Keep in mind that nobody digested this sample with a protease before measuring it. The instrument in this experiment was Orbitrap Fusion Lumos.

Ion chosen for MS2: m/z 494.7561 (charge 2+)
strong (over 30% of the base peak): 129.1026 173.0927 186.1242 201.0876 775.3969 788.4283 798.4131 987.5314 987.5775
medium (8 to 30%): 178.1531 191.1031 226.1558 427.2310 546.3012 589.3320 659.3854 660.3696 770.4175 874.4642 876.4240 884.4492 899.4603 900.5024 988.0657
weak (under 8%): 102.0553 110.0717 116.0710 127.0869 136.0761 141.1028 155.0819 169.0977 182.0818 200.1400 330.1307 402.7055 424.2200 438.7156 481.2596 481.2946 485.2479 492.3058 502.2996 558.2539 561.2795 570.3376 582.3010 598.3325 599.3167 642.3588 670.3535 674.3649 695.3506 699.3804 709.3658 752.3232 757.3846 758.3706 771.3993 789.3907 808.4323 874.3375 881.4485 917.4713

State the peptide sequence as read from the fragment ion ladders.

Converting the precursor at m/z 494.7561 (2+) to neutral mass gives 987.498 Da.

y series, C-terminal residue first, counted from water plus a proton (19.018):
y2 191.1031: +172.0853 = a gap (could be A + T, in either order)
y ion 546.3012: +355.1981 = a stretch that the mass alone does not identify
y ion 659.3854: +113.0842 = L/I
y ion 788.4283: +129.0429 = E
y ion 917.4713: +129.0430 = E
From the end of the y ladder to the whole peptide (MH+): 71.03 = A

Stepping through the b ions from the N-terminus, beginning from a proton (1.007):
b2 201.0876: +200.0803 = a gap (could be A + E, or C + P, in either order)
b3 330.1307: +129.0431 = E
b5 599.3167: +269.1860 = a gap (could be L/I + R, in either order)
b6 670.3535: +71.0368 = A
b7 798.4131: +128.0596 = Q
b8 899.4603: +101.0472 = T
From the final b ion to the whole peptide (MH+ minus water): 71.03 = A

Between the cleavages of b 599.3167 and y 546.3012, by the precursor mass: 156.11 = R

The spectrum matches AEELRAQTA, whose calculated mass is 987.499 Da. The ladders do not distinguish L from I.

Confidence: 99%
Fragment ions: 102.0553 immonium E, 173.0927 a2, 191.1031 y2, 201.0876 b2, 330.1307 b3, 546.3012 y5, 599.3167 b5, 642.3588 y6-NH3, 659.3854 y6, 670.3535 b6, 770.4175 y7-H2O, 771.3993 y7-NH3, 788.4283 y7, 798.4131 b7, 881.4485 b8-H2O, 899.4603 b8, 917.4713 y8